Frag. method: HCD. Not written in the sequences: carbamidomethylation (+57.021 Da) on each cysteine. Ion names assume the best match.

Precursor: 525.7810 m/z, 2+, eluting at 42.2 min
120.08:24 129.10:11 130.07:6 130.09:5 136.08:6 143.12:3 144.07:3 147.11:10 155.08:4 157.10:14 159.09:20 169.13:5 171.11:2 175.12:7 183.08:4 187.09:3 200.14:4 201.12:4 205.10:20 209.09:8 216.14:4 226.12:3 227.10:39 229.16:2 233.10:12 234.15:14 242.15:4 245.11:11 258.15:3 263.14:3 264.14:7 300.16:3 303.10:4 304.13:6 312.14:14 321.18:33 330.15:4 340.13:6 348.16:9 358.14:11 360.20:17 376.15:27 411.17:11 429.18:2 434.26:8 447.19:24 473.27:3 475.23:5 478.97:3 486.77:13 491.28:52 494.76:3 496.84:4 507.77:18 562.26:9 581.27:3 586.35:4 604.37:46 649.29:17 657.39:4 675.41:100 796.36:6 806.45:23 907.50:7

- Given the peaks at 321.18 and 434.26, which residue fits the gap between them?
  The separation is 113.08, consistent with leucine or isoleucine (L/I) at residue mass 113.08.

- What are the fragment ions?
  - y1, 147.11
- y2, 234.15
- y3, 321.18
- y4, 434.26
- y5, 491.28
- y6, 604.37
- y7, 675.41
- y8, 806.45
- y9, 907.50
- b1, 144.07
- b2, 245.11
- b3, 376.15
- b4, 447.19
- y1-H2O, 129.10
- y1-NH3, 130.09
- y2-H2O, 216.14
- y5-H2O, 473.27
- y6-H2O, 586.35
- y7-H2O, 657.39
- b2-H2O, 227.10
- b3-H2O, 358.14
- b4-H2O, 429.18
- a3, 348.16
- LG-CO internal, 143.12
- LG internal, 171.11
- LS internal, 201.12
- TM-CO internal, 205.10
- TM internal, 233.10
- ALG internal, 242.15
- GLS internal, 258.15
- TMA internal, 304.13

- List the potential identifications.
  [+42.0106]-TTMALGLSSK, almost certain, 99%

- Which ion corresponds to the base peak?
  mz=675.41; ion=y7; description=the last 7 residues (ALGLSSK), charge 1+

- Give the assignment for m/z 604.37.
  It is y6 at m/z 604.37: the last 6 residues (LGLSSK), charge 1+.